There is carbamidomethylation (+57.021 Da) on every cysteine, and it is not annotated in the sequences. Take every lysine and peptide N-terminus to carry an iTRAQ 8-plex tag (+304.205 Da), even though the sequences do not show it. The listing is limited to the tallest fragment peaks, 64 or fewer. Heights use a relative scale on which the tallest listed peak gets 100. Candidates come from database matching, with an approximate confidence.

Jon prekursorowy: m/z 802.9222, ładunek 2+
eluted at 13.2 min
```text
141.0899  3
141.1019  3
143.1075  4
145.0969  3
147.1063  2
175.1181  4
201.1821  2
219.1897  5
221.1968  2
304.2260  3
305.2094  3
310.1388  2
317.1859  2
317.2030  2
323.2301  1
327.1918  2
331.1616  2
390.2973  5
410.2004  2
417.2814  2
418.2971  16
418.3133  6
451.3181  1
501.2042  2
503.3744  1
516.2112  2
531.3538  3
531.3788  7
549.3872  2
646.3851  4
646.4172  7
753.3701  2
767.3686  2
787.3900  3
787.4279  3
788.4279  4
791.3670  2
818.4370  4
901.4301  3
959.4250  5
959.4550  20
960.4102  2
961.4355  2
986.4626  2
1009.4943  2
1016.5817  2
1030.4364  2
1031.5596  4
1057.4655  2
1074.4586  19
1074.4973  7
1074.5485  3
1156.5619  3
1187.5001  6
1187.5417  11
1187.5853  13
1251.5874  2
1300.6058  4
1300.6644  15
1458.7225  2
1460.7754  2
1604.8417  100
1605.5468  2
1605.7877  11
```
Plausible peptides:
1. IIN[Deamidated]GDNVQEAAR [near certain, 99%]
Modifications: deamidation on N3
Elemental formula: C60[13C]7H113N20[15N]O24
Precursor error: -10.8 ppm
Backbone bonds with an ion: 6 of 11
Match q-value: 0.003
Protein's organism: Arachis hypogaea
Ions assigned: 175.1181: y1, 787.3900: y7, 959.4550: y9, 1074.4973: y10, 1187.5853: y11, 418.2971: b1, 531.3788: b2, 646.4172: b3, 1031.5596: b7, 1057.4655: y10-NH3, 390.2973: a1

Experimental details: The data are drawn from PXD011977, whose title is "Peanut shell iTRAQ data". Organism(s): Arachis hypogaea. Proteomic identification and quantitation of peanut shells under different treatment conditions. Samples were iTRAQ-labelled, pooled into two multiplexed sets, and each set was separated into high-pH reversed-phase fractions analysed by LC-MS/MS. Conditions of this sample: run type: fraction series; material: shell; extract: high-pH reversed-phase peptide fraction; itraq channels: mixed treatment conditions. Protein cleavage by trypsin. MS instrument: TripleTOF 5600.